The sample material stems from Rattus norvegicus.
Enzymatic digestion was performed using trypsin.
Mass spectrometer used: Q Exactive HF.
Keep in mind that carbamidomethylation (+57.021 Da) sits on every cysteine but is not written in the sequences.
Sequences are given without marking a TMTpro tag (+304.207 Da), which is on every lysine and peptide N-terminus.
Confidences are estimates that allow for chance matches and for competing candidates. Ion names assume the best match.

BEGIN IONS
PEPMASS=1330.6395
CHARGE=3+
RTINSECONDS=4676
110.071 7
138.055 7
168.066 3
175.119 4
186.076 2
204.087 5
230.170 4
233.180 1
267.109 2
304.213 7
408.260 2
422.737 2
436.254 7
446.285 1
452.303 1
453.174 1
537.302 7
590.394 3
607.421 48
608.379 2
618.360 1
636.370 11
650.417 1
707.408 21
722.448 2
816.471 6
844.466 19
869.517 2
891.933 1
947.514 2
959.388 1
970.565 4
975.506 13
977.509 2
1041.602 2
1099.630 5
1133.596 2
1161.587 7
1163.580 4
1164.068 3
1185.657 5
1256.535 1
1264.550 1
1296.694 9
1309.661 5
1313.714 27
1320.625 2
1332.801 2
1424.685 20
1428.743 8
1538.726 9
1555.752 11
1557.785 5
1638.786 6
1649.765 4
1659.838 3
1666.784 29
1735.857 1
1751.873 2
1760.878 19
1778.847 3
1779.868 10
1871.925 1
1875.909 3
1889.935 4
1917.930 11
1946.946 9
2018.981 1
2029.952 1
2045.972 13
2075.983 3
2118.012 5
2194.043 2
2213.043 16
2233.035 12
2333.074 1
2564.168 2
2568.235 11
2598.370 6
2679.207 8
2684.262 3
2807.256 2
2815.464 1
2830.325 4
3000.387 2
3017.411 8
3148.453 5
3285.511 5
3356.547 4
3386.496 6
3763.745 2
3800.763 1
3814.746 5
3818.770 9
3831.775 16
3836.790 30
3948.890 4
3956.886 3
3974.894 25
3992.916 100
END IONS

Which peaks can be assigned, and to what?
175.119: y1, 607.421: y2, 304.213: y2^2, 722.448: y3, 869.517: y4, 970.565: y5, 1041.602: y6, 1185.657: y8, 1313.714: y9, 1428.743: y10, 1557.785: y11, 436.254: b1, 537.302: b2, 636.370: b3, 707.408: b4, 844.466: b5, 422.737: b5^2, 975.506: b6, 1161.587: b7, 590.394: y2-NH3, 1296.694: y9-NH3, 2194.043: y17-H2O, 618.360: b3-H2O, 408.260: a1, 608.379: a3, 816.471: a5, 947.514: a6, 1133.596: a7, 453.174: HEAD internal, 110.071: imm H

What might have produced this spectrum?
- MTVAHMWFDNQIHEADTTEDQSGATFDKR: 99%